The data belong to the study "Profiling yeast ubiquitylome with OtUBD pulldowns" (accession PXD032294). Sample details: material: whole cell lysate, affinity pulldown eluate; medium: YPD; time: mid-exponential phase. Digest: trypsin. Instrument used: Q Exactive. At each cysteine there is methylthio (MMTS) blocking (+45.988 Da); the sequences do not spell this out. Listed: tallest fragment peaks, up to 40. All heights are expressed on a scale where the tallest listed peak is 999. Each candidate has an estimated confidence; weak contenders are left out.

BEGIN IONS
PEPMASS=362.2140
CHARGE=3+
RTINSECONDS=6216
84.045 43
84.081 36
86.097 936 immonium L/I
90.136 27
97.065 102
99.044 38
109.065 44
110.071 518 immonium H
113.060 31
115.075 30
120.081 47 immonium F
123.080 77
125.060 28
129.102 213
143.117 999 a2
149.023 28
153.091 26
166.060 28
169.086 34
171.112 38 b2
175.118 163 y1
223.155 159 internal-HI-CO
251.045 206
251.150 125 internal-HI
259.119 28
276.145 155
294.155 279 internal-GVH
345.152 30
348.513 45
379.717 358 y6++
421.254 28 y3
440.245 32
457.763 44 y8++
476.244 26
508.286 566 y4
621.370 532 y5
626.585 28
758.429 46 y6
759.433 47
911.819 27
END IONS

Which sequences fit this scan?
1. GLGVHISFVR [0.99]